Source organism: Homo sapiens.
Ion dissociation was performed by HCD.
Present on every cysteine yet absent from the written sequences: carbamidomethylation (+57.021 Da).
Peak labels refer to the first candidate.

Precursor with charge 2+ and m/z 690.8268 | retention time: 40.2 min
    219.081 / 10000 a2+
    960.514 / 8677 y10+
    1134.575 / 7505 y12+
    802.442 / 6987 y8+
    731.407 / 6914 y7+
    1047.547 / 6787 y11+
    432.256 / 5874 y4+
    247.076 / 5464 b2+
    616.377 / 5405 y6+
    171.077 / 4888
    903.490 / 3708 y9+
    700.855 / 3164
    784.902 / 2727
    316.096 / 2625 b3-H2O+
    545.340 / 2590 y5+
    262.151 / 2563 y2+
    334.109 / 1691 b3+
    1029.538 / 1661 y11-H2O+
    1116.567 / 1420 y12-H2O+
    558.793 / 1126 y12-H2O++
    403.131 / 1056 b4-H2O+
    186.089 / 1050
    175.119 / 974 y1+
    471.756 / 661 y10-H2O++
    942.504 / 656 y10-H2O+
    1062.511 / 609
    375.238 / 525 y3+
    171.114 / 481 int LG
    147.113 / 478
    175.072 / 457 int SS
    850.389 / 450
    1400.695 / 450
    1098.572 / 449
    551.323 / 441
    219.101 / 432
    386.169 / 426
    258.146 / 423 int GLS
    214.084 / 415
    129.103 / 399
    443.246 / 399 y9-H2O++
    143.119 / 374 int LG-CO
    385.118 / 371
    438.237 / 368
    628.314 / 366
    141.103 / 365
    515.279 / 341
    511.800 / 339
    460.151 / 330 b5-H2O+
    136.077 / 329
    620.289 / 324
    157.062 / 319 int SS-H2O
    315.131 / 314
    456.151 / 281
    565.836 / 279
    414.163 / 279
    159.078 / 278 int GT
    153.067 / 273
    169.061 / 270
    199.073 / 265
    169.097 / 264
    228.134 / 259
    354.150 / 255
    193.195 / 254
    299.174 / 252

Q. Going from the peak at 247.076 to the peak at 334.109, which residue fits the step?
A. The two peaks differ by 87.033; this matches serine (S), residue mass 87.032.

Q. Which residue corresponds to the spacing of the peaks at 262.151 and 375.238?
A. Between the peaks lies a gap of 113.087, matching leucine or isoleucine (L/I), for which the residue mass is 113.084.

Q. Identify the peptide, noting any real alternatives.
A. N(+0.98)MSSGTADALGLSR (prob. 99%)

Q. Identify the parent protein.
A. PRKCA-binding protein (PICK1, Q9NRD5), residues 128 to 141.

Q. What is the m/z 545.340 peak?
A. m/z 545.340 is y5+: the last 5 residues (LGLSR), charge 1+.

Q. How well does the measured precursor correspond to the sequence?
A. Expected m/z 690.8248; deviation +2.9 ppm.